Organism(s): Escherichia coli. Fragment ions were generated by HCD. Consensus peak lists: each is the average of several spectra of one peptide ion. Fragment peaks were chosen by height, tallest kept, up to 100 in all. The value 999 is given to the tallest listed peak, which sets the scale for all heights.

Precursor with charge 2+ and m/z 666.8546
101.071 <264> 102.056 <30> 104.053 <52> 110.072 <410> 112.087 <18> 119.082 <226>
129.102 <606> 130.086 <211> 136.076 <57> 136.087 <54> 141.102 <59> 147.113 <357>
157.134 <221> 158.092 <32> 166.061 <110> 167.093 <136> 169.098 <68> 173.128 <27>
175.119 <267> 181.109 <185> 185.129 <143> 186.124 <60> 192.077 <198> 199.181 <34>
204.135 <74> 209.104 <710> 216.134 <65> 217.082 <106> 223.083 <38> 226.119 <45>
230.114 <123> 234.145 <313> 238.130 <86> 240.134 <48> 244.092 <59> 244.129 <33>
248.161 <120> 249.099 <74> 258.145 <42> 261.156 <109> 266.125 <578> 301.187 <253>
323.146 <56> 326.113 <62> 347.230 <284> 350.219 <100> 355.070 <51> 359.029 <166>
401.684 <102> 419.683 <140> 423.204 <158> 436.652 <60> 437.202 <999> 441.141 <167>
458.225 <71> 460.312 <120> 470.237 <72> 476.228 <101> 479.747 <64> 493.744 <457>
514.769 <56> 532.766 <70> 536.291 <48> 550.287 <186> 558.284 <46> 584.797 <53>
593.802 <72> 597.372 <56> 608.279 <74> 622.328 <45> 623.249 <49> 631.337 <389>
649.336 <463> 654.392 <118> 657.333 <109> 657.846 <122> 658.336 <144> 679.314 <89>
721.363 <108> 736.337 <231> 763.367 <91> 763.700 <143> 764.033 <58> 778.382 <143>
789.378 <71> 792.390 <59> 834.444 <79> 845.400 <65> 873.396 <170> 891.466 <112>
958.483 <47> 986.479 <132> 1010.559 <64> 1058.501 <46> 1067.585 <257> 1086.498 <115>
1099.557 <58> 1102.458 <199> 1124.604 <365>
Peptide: AHGGE(cam)NIHIISK
Match probability: 65%
Next best: AHGGENIH(cam)IISK [35%]
The doubt is over which residue is modified.
Source protein: Pyruvate kinase I (pykF, P0AD61)
Residues: 209-220
Species: Escherichia coli
Matched peaks for the leading candidate: b(8)++ at 437.20 | b(2) at 209.10 | y(1)-H2O at 129.10 | b(3) at 266.13 | b(9)++ at 493.74 | H immonium at 110.07 | y(11)++ at 631.34 | y(10) at 1124.60 | y(1) at 147.11 | y(2) at 234.15 | y(3) at 347.23 | y(9) at 1067.59 | b(7) at 736.34 | y(1)-NH3 at 130.09 | b(10)++ at 550.29 | a(2) at 181.11 | b(8) at 873.40 | precursor-NH3++ at 658.34 | b(9) at 986.48 | precursor-H2O++ at 657.85 | y(4) at 460.31 | a(3) at 238.13 | b(11)++ at 593.80 | a(8) at 845.40 | y(2)-H2O at 216.13 | y(8) at 1010.56 | int. GE(cam) at 244.09 | b(10) at 1099.56 | y(5) at 597.37 | b(4) at 323.15 | b(11)-H2O++ at 584.80 | b(6) at 623.25 | a(9) at 958.48 | y(11)-H2O++ at 622.33